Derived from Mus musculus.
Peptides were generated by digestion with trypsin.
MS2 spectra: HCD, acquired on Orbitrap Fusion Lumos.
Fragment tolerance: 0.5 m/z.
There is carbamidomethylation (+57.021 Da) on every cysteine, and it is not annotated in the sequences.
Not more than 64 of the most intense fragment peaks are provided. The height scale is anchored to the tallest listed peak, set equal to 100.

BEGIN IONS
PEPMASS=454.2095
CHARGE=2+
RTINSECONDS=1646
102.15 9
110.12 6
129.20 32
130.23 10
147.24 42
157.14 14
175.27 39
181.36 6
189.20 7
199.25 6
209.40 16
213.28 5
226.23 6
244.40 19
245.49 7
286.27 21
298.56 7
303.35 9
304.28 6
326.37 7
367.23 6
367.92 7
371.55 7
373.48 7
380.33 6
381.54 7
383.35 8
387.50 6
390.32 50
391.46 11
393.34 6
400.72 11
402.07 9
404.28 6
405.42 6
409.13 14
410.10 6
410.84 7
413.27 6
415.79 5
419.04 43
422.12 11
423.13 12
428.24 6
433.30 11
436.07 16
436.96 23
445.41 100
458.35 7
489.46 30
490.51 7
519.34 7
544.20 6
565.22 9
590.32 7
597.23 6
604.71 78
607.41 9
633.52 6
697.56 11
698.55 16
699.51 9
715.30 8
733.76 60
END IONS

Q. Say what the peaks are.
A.
m/z 303.35: y2 +QR
m/z 390.32: y3 +S
m/z 489.46: y4 +V
m/z 604.71: y5 +D
m/z 733.76: y6 +E
m/z 147.24: a2
m/z 157.14: b2-18 or y1-18
m/z 175.27: y1 or b2
m/z 286.27: b3-18 or y2-17
m/z 445.41: precursor-18^2
m/z 391.46: y3 iso1
m/z 490.51: y4 iso1

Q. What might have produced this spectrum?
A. SSEDVSQR, almost certain, 99%